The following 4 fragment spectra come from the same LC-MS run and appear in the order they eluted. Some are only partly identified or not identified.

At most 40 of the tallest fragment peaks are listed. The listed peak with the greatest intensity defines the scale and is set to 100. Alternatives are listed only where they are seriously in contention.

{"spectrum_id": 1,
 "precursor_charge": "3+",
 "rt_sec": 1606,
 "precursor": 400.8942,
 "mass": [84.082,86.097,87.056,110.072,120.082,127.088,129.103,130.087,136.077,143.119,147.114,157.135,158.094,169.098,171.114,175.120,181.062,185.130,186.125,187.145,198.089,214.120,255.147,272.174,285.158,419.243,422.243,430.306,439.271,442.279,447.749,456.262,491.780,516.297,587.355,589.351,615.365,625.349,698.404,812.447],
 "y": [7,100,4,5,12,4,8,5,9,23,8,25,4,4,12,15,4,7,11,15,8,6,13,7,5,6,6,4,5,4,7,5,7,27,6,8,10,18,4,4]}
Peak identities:
175.120	y1
419.243	y3
516.297	y4
158.094	y1-NH3
86.097	imm L/I
Putative peptide: GAAPPPPPPMIR - tentative

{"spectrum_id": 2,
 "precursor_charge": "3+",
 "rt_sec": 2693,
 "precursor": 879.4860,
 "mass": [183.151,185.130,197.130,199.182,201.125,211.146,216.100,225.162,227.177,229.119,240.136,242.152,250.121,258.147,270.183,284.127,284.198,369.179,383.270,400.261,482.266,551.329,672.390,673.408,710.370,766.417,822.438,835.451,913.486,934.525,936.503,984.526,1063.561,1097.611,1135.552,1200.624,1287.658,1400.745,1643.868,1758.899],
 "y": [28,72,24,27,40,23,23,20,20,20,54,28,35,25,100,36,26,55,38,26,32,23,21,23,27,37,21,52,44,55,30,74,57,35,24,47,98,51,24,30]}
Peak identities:
672.390	y5
835.451	y6
934.525	y7
1063.561	y8
1200.624	y9
1287.658	y10
1400.745	y11
1643.868	y14
822.438	y14++
1758.899	y15
936.503	y16++
185.130	b2
284.198	b3
984.526	y17-NH3++
197.130	internal-VP
199.182	internal-LL-CO
201.125	internal-IS
227.177	internal-LL
229.119	internal-LD
240.136	internal-PAA
242.152	internal-QL
270.183	internal-GVI
369.179	internal-PAAE
482.266	internal-PAAEL
Putative peptide: ALVPAAELLDSGVISHEVYQQLQR - fairly confident
Modified residues: none | Chemical formula: C117H190N32O37 | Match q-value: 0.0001

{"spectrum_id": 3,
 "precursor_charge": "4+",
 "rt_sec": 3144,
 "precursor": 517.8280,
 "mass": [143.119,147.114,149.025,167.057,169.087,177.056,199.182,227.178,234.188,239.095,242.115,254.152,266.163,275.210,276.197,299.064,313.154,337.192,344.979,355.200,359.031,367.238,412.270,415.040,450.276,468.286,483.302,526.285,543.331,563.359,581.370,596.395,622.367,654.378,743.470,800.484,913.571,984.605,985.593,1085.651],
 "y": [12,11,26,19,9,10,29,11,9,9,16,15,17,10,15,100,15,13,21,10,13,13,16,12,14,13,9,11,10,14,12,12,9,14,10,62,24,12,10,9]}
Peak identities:
147.114	y1
275.210	y2
412.270	y3
483.302	y4
596.395	y5
743.470	y6
800.484	y7
913.571	y8
984.605	y9
1085.651	y10
543.331	y10++
622.367	y12++
227.178	b2
581.370	b6-H2O
199.182	a2
Putative peptide: LLGLTTILSATALGFLAHKK - confident
Modified residues: none | Chemical formula: C97H166N24O25 | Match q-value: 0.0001

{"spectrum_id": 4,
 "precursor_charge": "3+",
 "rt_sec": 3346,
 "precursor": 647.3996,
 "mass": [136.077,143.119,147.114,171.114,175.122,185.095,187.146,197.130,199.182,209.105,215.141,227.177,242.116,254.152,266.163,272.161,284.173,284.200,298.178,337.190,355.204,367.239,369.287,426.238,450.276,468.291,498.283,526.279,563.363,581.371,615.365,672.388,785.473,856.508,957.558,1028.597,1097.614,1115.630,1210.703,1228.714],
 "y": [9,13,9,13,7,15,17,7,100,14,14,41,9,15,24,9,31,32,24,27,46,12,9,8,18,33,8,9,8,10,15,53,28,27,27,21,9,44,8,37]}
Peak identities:
147.114	y1
284.173	y2
615.365	y5
672.388	y6
785.473	y7
856.508	y8
957.558	y9
1028.597	y10
1115.630	y11
1228.714	y12
227.177	b2
284.200	b3
266.163	y2-H2O
1097.614	y11-H2O
1210.703	y12-H2O
581.371	b6-H2O
199.182	a2
143.119	internal-LG-CO
171.114	internal-LG
187.146	internal-LT-CO
197.130	internal-LT-H2O
209.105	internal-AH
215.141	internal-LT
254.152	internal-GLT-H2O
272.161	internal-GLT
Putative peptide: LLGLTTILSATALGFLAHK - confident
Modified residues: none | Chemical formula: C91H154N22O24 | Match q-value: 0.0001

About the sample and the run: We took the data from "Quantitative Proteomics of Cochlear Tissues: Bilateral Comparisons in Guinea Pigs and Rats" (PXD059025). Organisms in this study: Rattus norvegicus and Cavia porcellus. Sample conditions: run type: fraction series; material: cochlea (whole tissue); health: healthy; extract: SDS-PAGE in-gel trypsin digest; fraction: gel slice 4. Digestion: trypsin. MS2 spectra: HCD, acquired on Q Exactive.